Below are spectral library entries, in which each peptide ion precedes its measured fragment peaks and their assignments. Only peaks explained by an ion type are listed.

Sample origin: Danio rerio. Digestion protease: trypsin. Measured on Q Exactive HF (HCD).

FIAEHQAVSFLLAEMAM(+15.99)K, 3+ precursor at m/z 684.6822
110.0716 18 [imm(H)] / 120.0813 100 [imm(F)] / 129.1026 25 [y1-H2O+] / 130.0870 6 [y1-NH3+] / 147.1130 10 [y1+] / 157.1333 5 [IA-CO internal] /
185.1287 7 [IA internal] / 187.1080 5 [VS internal] / 199.1806 9 [LL-CO internal] / 201.0871 5 [AE internal] / 207.1129 7 [SF-CO internal] / 227.1755 5 [LL internal] /
233.1655 34 [a2+] / 235.1076 7 [SF internal] / 261.1603 10 [b2+] / 294.1480 9 [y2+] / 348.1920 7 [SFL internal] / 365.1856 8 [y3+] /
432.2256 7 [y4-CH4SO+] / 466.2049 4 [AEHQ internal] / 492.2540 4 [b9++] / 496.2239 15 [y4+] / 561.2665 7 [y5-CH4SO+] / 625.2690 17 [y5+] /
632.3118 19 [y6-CH4SO+] / 696.3066 40 [y6+] / 705.3745 6 [b13-H2O++] / 726.3612 13 [b6+] / 797.3990 11 [b7+] / 809.3926 26 [y7+] /
858.4755 4 [y8-CH4SO+] / 896.4595 16 [b8+] / 922.4723 4 [y8+] / 965.4849 21 [b9-H2O+] / 983.4924 14 [b9+] / 1112.5566 18 [b10-H2O+] /
1130.5662 15 [b10+] / 1243.6293 11 [b11+]
Conf.: 98%

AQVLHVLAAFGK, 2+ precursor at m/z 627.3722
110.0720 14 [imm(H)] / 120.0813 30 [imm(F)] / 129.1026 100 [y1-H2O+] / 130.0868 15 [y1-NH3+] / 147.1131 24 [y1+] / 183.0761 2 [b2-NH3+] /
186.1245 2 [y2-H2O+] / 200.1037 9 [b2+] / 204.1355 6 [y2+] / 299.1729 7 [b3+] / 421.7509 3 [y8++] / 606.3536 3 [y6+] /
705.4291 2 [y7+] / 842.4852 5 [y8+] / 955.5744 2 [y9+]
Conf.: 99%